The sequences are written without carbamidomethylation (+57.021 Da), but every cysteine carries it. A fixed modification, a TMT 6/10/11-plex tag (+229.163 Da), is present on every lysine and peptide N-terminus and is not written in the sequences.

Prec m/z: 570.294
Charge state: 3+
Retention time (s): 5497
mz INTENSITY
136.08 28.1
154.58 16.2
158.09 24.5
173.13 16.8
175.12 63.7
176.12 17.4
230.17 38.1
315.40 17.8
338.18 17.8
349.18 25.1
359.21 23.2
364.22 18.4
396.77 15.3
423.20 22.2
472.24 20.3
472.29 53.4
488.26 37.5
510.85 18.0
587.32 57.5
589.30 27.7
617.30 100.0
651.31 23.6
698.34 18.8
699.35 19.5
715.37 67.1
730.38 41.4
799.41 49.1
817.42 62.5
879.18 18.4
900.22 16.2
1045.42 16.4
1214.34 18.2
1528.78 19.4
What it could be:
1. EEELSLQDITM(+15.99)R (99%)
Mods: oxidation on M11
Elemental formula: C68[13C]4H122N17[15N]O27S
Share of listed intensity explained: 67%
Bonds covered: 8 of 11
Protein match: Actin-binding protein WASF1 (Wasf1, Q8R5H6)
Protein positions: 87-98
Precursor neutral mass: 1707.860 Da
Labelled peaks: y1 (175.12), y3 (423.20), y5 (651.31), b1 (359.21), b2 (488.26), b3 (617.30), b4 (730.38), b5 (817.42), y1-NH3 (158.09), y4-CH4SO (472.29), y5-CH4SO (587.32), y6-CH4SO (715.37), b5-H2O (799.41), a3 (589.30), whole tag (230.17)

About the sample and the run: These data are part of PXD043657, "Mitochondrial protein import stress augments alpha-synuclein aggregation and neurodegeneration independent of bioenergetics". Source species: Mus musculus. Sample details: material: spinal cord, Triton X-100 insoluble fraction; extract: 0.5% Triton X-100 insoluble fraction. The digestion used trypsin. Note that the instrument was Orbitrap Fusion Lumos.